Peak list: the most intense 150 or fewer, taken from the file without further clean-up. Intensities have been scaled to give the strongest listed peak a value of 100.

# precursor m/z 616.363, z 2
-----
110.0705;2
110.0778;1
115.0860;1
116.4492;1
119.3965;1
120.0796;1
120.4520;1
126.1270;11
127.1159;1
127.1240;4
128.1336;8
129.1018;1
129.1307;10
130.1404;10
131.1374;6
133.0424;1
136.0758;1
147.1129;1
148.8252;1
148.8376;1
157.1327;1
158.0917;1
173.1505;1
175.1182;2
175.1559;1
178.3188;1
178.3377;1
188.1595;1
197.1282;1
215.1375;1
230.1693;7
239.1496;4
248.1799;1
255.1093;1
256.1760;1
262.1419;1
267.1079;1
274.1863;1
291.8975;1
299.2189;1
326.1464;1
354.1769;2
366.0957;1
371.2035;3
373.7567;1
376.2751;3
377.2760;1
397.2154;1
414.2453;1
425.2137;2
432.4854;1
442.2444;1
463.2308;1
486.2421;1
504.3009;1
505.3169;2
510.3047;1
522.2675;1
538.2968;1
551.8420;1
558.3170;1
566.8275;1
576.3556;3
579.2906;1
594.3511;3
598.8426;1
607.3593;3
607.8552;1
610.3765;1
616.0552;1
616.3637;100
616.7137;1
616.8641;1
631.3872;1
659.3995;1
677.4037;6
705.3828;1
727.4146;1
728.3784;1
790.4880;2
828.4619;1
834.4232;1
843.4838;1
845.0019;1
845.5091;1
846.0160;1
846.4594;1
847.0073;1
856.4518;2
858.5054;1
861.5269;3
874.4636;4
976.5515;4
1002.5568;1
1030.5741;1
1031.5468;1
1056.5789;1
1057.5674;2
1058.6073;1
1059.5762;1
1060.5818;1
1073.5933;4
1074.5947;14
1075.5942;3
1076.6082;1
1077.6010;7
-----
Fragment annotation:
376.2751: y1
505.3169: y2
576.3556: y3
677.4037: y4
790.4880: y5
861.5269: y6
976.5515: y7
566.8275: y8²⁺
256.1760: b2
371.2035: b3
442.2444: b4
727.4146: b7
856.4518: b8
659.3995: y4-H2O
558.3170: y8-NH3²⁺
239.1496: b2-NH3
354.1769: b3-NH3
425.2137: b4-NH3
538.2968: b5-NH3
414.2453: a4
828.4619: a8
607.3593: precursor-H2O²⁺
616.3637: precursor²⁺
230.1693: tag ion
126.1270: reporter ion
127.1240: reporter ion
128.1336: reporter ion
129.1307: reporter ion
130.1404: reporter ion
131.1374: reporter ion
377.2760: y1 13C
607.8552: precursor-H2O²⁺ 13C
616.8641: precursor²⁺ 13C
Peptide call: VRDALTAEK[+229.1629]
Chance of being right: 99%
Explained intensity: 73% | Protein match: Calcyclin-binding protein (CACYBP, Q9HB71) | Protein positions: 25-33 | Protein's organism: Homo sapiens

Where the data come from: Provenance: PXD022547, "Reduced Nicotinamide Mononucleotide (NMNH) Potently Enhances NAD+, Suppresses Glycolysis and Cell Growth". Sample: Homo sapiens. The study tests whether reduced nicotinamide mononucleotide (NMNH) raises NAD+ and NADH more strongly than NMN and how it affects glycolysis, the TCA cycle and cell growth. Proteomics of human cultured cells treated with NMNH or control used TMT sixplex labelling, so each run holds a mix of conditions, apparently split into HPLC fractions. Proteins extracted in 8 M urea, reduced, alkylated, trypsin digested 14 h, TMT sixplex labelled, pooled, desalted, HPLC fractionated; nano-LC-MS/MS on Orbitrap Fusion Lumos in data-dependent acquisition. Protease: trypsin. Note that the data were acquired on Orbitrap Fusion Lumos with HCD fragmentation.